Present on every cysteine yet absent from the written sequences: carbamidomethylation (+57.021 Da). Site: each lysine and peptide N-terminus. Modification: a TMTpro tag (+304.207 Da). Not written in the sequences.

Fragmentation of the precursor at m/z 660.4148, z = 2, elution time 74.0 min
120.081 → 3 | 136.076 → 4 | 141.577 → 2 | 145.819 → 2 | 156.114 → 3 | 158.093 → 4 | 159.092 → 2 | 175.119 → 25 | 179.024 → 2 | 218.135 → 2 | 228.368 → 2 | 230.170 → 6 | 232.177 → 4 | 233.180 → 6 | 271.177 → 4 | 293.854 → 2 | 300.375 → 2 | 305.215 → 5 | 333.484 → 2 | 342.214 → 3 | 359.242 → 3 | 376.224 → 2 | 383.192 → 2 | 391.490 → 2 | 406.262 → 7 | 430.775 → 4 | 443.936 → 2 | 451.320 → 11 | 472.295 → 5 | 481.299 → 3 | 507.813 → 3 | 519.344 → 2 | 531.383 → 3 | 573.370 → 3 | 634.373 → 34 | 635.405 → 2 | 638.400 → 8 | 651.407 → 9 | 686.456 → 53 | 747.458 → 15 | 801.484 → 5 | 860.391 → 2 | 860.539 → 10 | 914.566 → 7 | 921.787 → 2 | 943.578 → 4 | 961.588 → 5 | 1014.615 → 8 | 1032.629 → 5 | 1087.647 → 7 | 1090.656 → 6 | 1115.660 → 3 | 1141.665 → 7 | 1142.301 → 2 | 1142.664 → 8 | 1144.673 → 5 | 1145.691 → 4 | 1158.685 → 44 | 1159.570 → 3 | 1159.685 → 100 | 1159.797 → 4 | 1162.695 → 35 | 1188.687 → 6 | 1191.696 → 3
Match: TIDILTAIR (0.99)
Molecular formula: C53[13C]7H107N13[15N]2O17
Precursor error: +0.4 ppm
Matched intensity: 39%
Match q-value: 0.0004
Protein's organism: Mus musculus
Measured neutral mass: 1318.815 Da
Residues whose order the peaks leave open: none
Peak assignments:
120.081 → 3 [unknown] | 136.076 → 4 [unknown] | 141.577 → 2 [unknown] | 145.819 → 2 [unknown] | 156.114 → 3 [unknown] | 158.093 → 4 [y1-NH3] | 159.092 → 2 [unknown] | 175.119 → 25 [y1] | 179.024 → 2 [unknown] | 218.135 → 2 [unknown] | 228.368 → 2 [unknown] | 230.170 → 6 [unknown] | 232.177 → 4 [unknown] | 233.180 → 6 [unknown] | 271.177 → 4 [y2-NH3] | 293.854 → 2 [unknown] | 300.375 → 2 [unknown] | 305.215 → 5 [tag ion] | 333.484 → 2 [unknown] | 342.214 → 3 [y3-NH3] | 359.242 → 3 [y3] | 376.224 → 2 [unknown] | 383.192 → 2 [unknown] | 391.490 → 2 [unknown] | 406.262 → 7 [b1] | 430.775 → 4 [unknown] | 443.936 → 2 [unknown] | 451.320 → 11 [unknown] | 472.295 → 5 [unknown] | 481.299 → 3 [unknown] | 507.813 → 3 [unknown] | 519.344 → 2 [b2] | 531.383 → 3 [unknown] | 573.370 → 3 [y5] | 634.373 → 34 [b3] | 635.405 → 2 [unknown] | 638.400 → 8 [unknown] | 651.407 → 9 [precursor-H2O^2] | 686.456 → 53 [y6] | 747.458 → 15 [b4] | 801.484 → 5 [y7] | 860.391 → 2 [unknown] | 860.539 → 10 [b5] | 914.566 → 7 [y8] | 921.787 → 2 [unknown] | 943.578 → 4 [b6-H2O] | 961.588 → 5 [b6] | 1014.615 → 8 [b7-H2O] | 1032.629 → 5 [b7] | 1087.647 → 7 [unknown] | 1090.656 → 6 [unknown] | 1115.660 → 3 [unknown] | 1141.665 → 7 [unknown] | 1142.301 → 2 [unknown] | 1142.664 → 8 [unknown] | 1144.673 → 5 [unknown] | 1145.691 → 4 [unknown] | 1158.685 → 44 [unknown] | 1159.570 → 3 [unknown] | 1159.685 → 100 [unknown] | 1159.797 → 4 [unknown] | 1162.695 → 35 [unknown] | 1188.687 → 6 [unknown] | 1191.696 → 3 [unknown]

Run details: Biological source: Mus musculus. The sample: extract: streptavidin-enriched biotinylated proteins; fraction: fraction 8. Proteins were subjected to digestion with trypsin. Fragmentation was carried out by HCD.